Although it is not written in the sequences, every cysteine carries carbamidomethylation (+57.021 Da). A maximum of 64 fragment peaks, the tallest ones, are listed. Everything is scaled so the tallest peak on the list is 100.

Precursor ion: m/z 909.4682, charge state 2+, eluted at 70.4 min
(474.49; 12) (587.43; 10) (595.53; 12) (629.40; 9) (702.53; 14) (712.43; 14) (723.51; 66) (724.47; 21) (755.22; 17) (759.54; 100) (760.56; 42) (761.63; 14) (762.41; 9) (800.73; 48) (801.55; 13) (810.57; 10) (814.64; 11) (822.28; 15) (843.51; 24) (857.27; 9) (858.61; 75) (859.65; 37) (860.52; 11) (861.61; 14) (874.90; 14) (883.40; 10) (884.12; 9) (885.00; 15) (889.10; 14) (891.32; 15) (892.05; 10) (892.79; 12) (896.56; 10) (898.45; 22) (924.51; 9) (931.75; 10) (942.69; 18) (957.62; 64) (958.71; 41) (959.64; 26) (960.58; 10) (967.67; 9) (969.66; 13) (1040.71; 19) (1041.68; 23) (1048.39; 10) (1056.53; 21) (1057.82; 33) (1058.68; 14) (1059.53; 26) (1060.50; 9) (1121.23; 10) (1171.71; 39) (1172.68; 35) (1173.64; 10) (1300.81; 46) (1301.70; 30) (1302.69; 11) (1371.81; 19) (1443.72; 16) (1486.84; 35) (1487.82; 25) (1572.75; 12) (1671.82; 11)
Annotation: [(474.49, "y4"), (587.43, "y5 +L"), (702.53, "y6 +D"), (759.54, "y7 +G"), (858.61, "y8 +V"), (957.62, "y9 +V"), (1171.71, "y11 +DV"), (1300.81, "y12 +E"), (1371.81, "y13 +A"), (1486.84, "y14 +N[Deamidated]"), (800.73, "y15^2+ +I"), (1059.53, "b10"), (1443.72, "b14"), (1572.75, "b15 +E"), (1671.82, "b16 +V"), (629.40, "b6-H2O"), (843.51, "b8-H2O"), (760.56, "y7 isotope"), (859.65, "y8 isotope"), (958.71, "y9 isotope"), (1060.50, "b10 isotope"), (1172.68, "y11 isotope"), (1301.70, "y12 isotope"), (1487.82, "y14 isotope")]
Candidate: MSIN[Deamidated]AEDVVVGDLVEVK (secure)
Molecular formula: C78H132N18O29S | Calculated mass: 1816.9128 Da | Precursor error: +5.0 ppm | Residues the ladder does not order: M1-S2, D7-V8

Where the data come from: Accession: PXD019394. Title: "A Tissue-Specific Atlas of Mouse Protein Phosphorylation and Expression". Source organism: Mus musculus. The sample: run type: fraction series; material: brain; extract: whole proteome, in-gel tryptic digest; fraction: 5. Proteolysis: trypsin. Setup: LTQ Orbitrap, CID. Fragment masses are of low resolution, good to about 0.5 m/z.